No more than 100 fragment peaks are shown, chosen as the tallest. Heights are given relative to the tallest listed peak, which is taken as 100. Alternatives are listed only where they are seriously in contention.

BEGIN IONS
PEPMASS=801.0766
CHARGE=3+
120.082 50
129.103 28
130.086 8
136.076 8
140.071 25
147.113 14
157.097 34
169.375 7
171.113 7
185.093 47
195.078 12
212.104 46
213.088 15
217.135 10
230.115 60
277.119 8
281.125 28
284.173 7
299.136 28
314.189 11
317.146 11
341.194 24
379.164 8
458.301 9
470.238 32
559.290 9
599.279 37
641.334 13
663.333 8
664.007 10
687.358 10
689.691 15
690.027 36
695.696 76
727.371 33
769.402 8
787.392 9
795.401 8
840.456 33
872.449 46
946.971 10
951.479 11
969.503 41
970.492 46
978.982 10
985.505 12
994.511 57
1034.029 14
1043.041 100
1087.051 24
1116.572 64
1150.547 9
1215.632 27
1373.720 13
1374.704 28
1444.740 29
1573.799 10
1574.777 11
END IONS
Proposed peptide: QTSPPFGLEAGTVFELKEEGHK, probability 98%
Mods: none
Formula: C108H165N27O35
Mass error: +4.9 ppm
Bond coverage: 17 of 21
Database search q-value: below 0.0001
Stretches of unproven order: Q1-T2, P5-F6, G7-L8, G11-T12
Interpreted peaks: 1043.041 = y19++, 695.696 = y19+++, 1116.572 = y9, 230.115 = b2, 994.511 = y18++, 120.082 = immonium F, 185.093 = int SP, 212.104 = b2-H2O, 872.449 = y16++, 969.503 = y8, 599.279 = y5, 157.097 = int SP-CO, 840.456 = y7, 727.371 = y6, 470.238 = y4, 1444.740 = y13, 129.103 = y1-H2O, 299.136 = b3-H2O, 1215.632 = y10, 341.194 = y3, 213.088 = b2-NH3, 147.113 = y1, 1034.029 = y19-H2O++, 641.334 = int PPFGLE, 1373.720 = y12, 985.505 = y18-H2O++, 317.146 = b3, 951.479 = y8-H2O, 687.358 = y12++, 1573.799 = y14, 787.392 = y14++, 795.401 = precursor-NH3+++, 277.119 = int FE, 130.086 = y1-NH3, 284.173 = y2, 171.113 = int GL

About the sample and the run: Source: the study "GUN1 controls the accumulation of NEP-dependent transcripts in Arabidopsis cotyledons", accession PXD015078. The sample was obtained from Arabidopsis thaliana. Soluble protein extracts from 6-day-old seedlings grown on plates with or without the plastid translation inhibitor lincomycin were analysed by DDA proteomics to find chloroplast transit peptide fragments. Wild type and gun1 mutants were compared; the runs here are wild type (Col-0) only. Sample conditions: strain: Col-0; genotype: wild type; material: seedlings (cotyledons); treatment: none (no lincomycin); time: 6 days after sowing; extract: soluble protein fraction. Enzyme: trypsin. The mass spectrometer was Q Exactive.